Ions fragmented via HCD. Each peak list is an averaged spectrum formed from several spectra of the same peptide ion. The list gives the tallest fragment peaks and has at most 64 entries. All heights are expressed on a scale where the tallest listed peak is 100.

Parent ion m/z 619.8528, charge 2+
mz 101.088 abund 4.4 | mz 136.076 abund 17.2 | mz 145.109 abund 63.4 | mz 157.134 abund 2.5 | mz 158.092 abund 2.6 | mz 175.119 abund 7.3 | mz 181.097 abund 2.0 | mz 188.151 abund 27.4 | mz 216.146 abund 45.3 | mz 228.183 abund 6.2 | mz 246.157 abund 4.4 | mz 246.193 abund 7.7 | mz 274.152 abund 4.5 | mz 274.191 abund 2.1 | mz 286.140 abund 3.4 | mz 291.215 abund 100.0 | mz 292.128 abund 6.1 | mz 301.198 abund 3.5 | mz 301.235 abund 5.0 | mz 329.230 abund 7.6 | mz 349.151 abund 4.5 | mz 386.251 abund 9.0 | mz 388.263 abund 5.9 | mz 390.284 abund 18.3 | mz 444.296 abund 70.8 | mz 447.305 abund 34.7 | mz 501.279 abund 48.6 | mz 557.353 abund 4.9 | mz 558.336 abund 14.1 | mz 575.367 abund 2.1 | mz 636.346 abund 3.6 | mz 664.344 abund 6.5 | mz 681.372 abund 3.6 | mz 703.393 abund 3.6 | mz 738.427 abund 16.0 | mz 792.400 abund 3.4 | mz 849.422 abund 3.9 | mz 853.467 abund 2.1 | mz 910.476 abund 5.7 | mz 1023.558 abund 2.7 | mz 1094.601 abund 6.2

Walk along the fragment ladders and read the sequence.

The precursor m/z of 619.8528 at charge 2+ translates to a neutral mass of 1237.691 Da.

Reading from the C-terminal end, the y series starts at water plus a proton (19.018):
y1 291.215: +272.197 = K(+144.10)
y2 390.284: +99.069 = V
y3 447.305: +57.021 = G
y4 575.367: +128.062 = Q
y5 738.427: +163.060 = Y
y7 910.476: +172.049 = maybe D + G; order not shown
y8 1023.558: +113.082 = L/I
Remaining mass between the last y ion and MH+: 215.14 = A with the terminal +144.10

b ladder (N-terminus first), start = proton (1.007):
b1 216.146: +215.139 = A with the terminal +144.10
b2 329.230: +113.084 = L/I
b3 386.251: +57.021 = G
b4 501.279: +115.028 = D
b5 664.344: +163.065 = Y
b6 792.400: +128.056 = Q
b7 849.422: +57.022 = G
End of the b ladder to MH+ - H2O: 371.27 = maybe K(+144.10) + V; order not shown

The matched peptide is (+144.10)-ALGDYQGVK(+144.10), calculated mass 1237.691 Da. These steps cannot tell L from I.

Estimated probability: 0.99
Fragment annotation: y1 (291.215), y2 (390.284), y3 (447.305), y4 (575.367), y5 (738.427), y7 (910.476), y8 (1023.558), b1 (216.146), b2 (329.230), b3 (386.251), b4 (501.279), b5 (664.344), b6 (792.400), b7 (849.422), y1-NH3 (274.191), y4-H2O (557.353), y4-NH3 (558.336), a1 (188.151), a2 (301.235), a5 (636.346), int(LGD) (286.140), int(YQ) (292.128), int(YQG) (349.151), imm(Y) (136.076), tag ion (145.109)